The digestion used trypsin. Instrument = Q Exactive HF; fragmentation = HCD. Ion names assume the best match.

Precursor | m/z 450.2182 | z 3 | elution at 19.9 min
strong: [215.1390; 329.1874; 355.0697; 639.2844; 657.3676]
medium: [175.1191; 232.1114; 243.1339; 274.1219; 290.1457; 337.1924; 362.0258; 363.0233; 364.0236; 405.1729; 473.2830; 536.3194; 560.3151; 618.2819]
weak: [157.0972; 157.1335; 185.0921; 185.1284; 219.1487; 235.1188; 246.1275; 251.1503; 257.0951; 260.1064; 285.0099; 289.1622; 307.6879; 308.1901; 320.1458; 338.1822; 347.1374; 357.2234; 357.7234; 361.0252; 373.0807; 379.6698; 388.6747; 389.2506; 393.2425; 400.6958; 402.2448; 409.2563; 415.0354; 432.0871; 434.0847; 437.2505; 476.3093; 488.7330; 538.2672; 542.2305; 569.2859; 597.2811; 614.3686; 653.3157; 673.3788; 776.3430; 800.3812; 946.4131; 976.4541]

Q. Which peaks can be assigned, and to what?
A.
175.12,y1
290.15,y2
405.17,y3
542.23,y4
639.28,y5
320.15,y5²⁺
776.34,y6
388.67,y6²⁺
976.45,y8
488.73,y8²⁺
538.27,y9²⁺
618.28,y10²⁺
274.12,b2
379.67,y6-H2O²⁺
246.13,a2
338.18,internal-SLH
347.14,internal-C[Carbamidomethyl]VS
437.25,internal-VSLH

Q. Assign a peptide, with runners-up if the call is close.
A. IC[Carbamidomethyl]VSLHPHN[Deamidated]DR [99%]